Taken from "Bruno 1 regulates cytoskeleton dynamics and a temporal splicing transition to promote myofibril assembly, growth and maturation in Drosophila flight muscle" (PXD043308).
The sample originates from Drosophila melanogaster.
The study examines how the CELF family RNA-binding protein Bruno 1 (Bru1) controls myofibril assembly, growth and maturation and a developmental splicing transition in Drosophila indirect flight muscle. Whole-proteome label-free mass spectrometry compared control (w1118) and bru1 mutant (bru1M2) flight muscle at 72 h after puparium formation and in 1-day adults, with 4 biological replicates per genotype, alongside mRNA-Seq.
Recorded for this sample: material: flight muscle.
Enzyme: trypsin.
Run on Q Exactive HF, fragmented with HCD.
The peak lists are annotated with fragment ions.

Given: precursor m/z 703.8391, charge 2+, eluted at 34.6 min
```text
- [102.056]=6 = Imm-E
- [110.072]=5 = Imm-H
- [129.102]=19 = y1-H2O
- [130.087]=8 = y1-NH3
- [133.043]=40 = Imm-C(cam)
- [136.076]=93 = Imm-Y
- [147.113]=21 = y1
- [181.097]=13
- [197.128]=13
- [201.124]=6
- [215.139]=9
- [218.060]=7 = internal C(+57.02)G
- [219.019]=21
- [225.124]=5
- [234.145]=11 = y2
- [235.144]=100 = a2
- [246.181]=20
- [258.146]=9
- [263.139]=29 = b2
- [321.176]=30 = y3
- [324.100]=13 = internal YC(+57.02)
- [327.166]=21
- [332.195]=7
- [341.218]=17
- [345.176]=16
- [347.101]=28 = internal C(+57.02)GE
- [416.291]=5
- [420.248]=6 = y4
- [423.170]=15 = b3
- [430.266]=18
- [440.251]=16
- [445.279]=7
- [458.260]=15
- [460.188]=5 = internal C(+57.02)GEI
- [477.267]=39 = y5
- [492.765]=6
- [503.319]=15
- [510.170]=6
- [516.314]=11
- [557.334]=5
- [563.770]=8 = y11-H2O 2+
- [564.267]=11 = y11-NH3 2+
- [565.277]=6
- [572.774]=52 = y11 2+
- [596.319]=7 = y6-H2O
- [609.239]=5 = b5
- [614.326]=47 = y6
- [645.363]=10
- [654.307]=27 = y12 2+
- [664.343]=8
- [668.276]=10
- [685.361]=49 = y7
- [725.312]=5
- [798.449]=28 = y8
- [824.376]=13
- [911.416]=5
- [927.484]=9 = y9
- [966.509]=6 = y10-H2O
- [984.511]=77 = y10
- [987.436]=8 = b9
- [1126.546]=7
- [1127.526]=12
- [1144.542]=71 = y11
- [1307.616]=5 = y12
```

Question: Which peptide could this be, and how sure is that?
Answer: VYC(+57.02)GEIAHGVSSK
Match confidence: 0.99

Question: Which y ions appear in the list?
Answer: y1, y2, y3, y4, y5, y6, y7, y8, y9, y10, y11 and y12.